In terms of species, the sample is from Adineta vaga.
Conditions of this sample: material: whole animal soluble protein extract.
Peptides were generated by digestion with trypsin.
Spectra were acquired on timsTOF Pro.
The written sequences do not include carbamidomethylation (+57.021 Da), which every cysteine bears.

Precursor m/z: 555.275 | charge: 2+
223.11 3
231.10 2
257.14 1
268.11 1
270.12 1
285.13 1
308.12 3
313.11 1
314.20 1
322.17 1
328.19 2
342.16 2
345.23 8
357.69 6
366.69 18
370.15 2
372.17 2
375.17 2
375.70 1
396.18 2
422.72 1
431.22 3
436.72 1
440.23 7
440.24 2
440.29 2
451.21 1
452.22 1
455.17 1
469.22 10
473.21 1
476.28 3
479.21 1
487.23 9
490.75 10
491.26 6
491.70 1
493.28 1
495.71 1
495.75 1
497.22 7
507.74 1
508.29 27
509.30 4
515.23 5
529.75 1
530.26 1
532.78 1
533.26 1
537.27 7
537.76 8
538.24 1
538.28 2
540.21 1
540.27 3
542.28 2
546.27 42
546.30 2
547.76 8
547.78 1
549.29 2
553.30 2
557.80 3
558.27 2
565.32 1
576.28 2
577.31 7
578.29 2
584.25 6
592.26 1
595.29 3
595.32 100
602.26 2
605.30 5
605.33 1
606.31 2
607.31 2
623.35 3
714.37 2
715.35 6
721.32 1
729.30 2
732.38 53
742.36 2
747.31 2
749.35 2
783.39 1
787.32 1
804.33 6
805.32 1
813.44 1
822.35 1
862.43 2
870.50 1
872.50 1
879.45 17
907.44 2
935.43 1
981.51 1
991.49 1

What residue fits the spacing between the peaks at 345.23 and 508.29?
Between the peaks lies a gap of 163.06, matching tyrosine (Y), for which the residue mass is 163.06.

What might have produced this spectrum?
ETFHSYGIR
Confidence: high, 99%

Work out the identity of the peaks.
345.23 y3 | 508.29 y4 | 595.32 y5 | 732.38 y6 | 366.69 y6^2 | 879.45 y7 | 440.23 y7^2 | 490.75 y8^2 | 231.10 b2 | 515.23 b4 | 602.26 b5 | 822.35 b7 | 935.43 b8 | 328.19 y3-NH3 | 491.26 y4-NH3 | 577.31 y5-H2O | 578.29 y5-NH3 | 714.37 y6-H2O | 715.35 y6-NH3 | 357.69 y6-H2O^2 | 431.22 y7-H2O^2 | 497.22 b4-H2O | 584.25 b5-H2O | 747.31 b6-H2O | 804.33 b7-H2O | 487.23 a4 | 907.44 a8 | 546.27 precursor-H2O^2 | 285.13 FH internal | 308.12 SYG internal | 372.17 FHS internal | 473.21 TFHS internal